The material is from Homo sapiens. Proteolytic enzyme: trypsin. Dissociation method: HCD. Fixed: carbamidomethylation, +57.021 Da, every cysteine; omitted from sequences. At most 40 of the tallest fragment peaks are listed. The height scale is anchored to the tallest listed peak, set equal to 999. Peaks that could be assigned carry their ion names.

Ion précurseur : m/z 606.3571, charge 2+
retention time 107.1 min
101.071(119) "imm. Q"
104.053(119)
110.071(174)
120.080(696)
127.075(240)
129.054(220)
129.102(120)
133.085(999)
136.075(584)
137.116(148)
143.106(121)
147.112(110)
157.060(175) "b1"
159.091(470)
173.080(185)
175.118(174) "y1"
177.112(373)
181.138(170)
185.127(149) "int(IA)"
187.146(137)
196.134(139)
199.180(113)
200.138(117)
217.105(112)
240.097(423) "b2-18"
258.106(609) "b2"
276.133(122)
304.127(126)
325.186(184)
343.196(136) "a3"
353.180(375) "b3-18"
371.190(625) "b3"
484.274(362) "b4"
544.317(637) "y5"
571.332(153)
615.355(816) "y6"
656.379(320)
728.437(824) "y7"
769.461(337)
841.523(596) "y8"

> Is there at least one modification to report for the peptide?
Yes, the peptide is modified: acetylation on the N-terminus.

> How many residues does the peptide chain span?
11 residues in total.

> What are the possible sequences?
- [Acetyl]-NTLLIAGLQAR 0.99